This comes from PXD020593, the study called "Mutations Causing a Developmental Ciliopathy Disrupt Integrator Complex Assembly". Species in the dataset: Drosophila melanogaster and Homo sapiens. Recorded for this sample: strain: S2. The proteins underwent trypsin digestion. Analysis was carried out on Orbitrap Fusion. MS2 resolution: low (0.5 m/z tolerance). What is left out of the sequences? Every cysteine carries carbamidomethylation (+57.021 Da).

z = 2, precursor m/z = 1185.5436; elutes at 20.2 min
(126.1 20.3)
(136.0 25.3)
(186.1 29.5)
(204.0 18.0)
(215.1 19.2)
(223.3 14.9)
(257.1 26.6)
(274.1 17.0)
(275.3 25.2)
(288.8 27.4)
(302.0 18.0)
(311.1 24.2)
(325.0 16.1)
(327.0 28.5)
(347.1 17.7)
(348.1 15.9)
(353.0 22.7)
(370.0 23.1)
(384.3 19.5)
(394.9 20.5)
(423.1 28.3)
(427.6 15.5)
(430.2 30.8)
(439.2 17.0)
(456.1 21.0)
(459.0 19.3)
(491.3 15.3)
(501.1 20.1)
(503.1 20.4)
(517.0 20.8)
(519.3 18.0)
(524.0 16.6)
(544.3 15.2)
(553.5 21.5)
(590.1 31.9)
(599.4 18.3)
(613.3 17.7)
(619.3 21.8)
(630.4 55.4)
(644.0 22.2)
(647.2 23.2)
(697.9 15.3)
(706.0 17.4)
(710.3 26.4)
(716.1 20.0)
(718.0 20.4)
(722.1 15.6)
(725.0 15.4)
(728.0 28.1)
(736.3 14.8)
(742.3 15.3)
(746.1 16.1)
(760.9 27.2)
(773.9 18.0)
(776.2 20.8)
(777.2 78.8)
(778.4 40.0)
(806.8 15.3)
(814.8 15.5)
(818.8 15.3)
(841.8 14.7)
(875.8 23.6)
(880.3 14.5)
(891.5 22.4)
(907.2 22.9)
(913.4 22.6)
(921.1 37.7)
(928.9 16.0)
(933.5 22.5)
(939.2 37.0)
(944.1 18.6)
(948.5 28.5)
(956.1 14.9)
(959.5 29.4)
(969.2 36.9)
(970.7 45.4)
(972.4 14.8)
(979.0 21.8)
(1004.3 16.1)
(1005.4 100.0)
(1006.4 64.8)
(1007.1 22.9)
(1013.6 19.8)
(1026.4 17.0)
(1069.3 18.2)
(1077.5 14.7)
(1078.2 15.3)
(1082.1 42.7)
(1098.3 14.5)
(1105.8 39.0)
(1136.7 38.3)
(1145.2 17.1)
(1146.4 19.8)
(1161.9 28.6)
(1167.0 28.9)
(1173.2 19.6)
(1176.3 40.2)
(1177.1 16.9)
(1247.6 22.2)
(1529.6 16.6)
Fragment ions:
517.0,y4
630.4,y5
777.2,y6
1005.4,y8
1247.6,y11
818.8,y15++
459.0,b6
590.1,b7
647.2,b8
257.1,y2-H2O
613.3,y5-NH3
370.0,b5-H2O
716.1,b9-H2O
1004.3,b12-H2O
619.3,a8
880.3,a11
778.4,y6 isotope
1006.4,y8 isotope
What it could be:
  AASTGAMGSSSNTAGNPMFLNQQK	90%
Calculated monoisotopic mass: 2369.0740 Da; Explained intensity: 25%; Source protein: Rho GTPase-activating protein Graf (Graf, X2JDY8); Location: 629-652; Measured neutral mass: 2369.073 Da